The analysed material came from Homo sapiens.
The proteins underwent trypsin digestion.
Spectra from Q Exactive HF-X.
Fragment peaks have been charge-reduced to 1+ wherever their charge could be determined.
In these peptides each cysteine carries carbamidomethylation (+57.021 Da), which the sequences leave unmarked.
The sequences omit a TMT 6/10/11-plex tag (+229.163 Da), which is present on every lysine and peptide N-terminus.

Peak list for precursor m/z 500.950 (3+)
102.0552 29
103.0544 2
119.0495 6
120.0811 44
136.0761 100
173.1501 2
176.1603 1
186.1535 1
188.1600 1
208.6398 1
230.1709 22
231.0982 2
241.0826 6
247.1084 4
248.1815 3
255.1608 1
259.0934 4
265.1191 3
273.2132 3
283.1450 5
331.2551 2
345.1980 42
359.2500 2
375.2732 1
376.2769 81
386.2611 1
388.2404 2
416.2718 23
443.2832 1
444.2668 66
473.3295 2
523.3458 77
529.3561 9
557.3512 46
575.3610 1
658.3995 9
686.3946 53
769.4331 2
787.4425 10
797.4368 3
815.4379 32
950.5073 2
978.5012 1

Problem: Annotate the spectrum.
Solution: 376.2769: y1 +K, 523.3458: y2 +F, 345.1980: b1 +D, 444.2668: b2 +V, 557.3512: b3 +I, 686.3946: b4 +E, 815.4379: b5 +E, 978.5012: b6 +Y, 359.2500: y1-NH3, 797.4368: y4-H2O, 416.2718: a2, 529.3561: a3, 658.3995: a4, 787.4425: a5, 950.5073: a6, 231.0982: internal EE-CO, 241.0826: internal EE-H2O, 259.0934: internal EE, 102.0552: immonium E, 120.0811: immonium F, 136.0761: immonium Y, 230.1709: whole tag

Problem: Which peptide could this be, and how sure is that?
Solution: DVIEEYFK
ID confidence: very high, 99%
Runners-up: none

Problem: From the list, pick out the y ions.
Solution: y1 and y2.

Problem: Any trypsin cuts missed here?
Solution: It has none.

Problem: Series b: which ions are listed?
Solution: b1, b2, b3, b4, b5 and b6.